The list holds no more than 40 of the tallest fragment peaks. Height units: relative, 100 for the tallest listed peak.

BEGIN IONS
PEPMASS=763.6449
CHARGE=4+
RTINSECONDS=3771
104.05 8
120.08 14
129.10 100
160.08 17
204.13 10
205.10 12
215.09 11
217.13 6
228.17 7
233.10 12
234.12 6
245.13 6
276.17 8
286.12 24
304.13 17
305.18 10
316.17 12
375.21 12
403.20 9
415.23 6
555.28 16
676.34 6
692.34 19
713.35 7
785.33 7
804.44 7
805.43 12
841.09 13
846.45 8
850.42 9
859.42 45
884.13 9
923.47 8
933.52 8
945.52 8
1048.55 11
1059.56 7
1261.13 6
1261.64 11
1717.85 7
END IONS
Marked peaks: 204.13 y(2) +GK, 305.18 y(3) +T, 555.28 y(5) +SY, 692.34 y(6) +H, 805.43 y(7) +L, 933.52 y(8) +K, 1048.55 y(9) +D, 1717.85 y(15), 859.42 y(15)^2+, 923.47 y(16)^2+ +K, 1261.13 y(22)^2+, 841.09 y(22)^3+, 233.10 b(2) +MT, 304.13 b(3) +A, 403.20 b(4) +V, 846.45 b(8), 945.52 b(9) +V, 1059.56 b(10) +N, 129.10 y(1)-H2O, 850.42 y(15)-H2O^2+, 215.09 b(2)-H2O, 286.12 b(3)-H2O, 205.10 a(2), 375.21 a(4), 217.13 int PF-CO, 228.17 int VK, 245.13 int PF, 276.17 int FK, 316.17 int PFA, 415.23 int PFAV, 676.34 int PFAVNF, 104.05 immonium M, 120.08 immonium F, 1261.64 y(22)^2+ isotope
Potential peptides:
- MTAVKPFAVNFKPSNEEIDKLHSYTGK, probability 0.99
PTMs: none
Error: -1.0 ppm
Bonds covered: 16 of 26
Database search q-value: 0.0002
Protein: Oxidoreductase (CD630_16230, Q186H7)
Observed mass: 3050.550 Da
Order taken from the database: M1-T2, P6-A8, P13-I18, S23-Y24, G26-K27

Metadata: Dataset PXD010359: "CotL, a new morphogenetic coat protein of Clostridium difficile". organism=Clostridioides difficile 630. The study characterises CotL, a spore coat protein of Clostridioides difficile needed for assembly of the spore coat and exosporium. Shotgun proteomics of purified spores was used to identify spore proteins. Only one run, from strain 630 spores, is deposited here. Sample details: strain: 630; material: spores; extract: total spore proteins, urea 8 M. Proteins were subjected to digestion with trypsin. Instrument: Q Exactive HF (fragmentation by HCD).